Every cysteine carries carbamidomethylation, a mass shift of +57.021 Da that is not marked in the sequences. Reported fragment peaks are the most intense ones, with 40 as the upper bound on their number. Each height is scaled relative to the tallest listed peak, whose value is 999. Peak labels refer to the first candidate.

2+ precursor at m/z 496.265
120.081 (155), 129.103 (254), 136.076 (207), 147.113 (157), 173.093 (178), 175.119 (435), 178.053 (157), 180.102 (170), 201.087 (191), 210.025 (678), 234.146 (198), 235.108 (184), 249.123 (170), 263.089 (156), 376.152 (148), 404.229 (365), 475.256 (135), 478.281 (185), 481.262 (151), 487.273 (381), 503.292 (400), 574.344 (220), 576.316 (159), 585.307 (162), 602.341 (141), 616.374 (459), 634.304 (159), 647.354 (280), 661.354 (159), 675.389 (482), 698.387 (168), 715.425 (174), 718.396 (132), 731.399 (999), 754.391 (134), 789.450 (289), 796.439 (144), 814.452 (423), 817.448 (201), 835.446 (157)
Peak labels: 175.12 [y1 +R]; 404.23 [y4 +TAG]; 503.29 [y5 +V]; 616.37 [y6 +L]; 731.40 [y7 +D]; 376.15 [b3 +IM[Oxidation]D]
Call: IM[Oxidation]DLVTAGR, secure
Chemical formula: C41H74N12O14S
Calculated mass: 990.5168 Da
Share of listed intensity explained: 28%
Cleavages seen: 5 of 8
Measured neutral mass: 990.515 Da
Order not shown by the fragments: I1-M2, T6-G8

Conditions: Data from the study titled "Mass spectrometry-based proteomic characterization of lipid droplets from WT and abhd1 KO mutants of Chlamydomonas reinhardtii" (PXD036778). The material is from Chlamydomonas reinhardtii. The sample: material: isolated lipid droplets; treatment: nitrogen starvation; genotype: wild type. Proteins were proteolysed with trypsin. Instrument for these spectra: Q Exactive HF.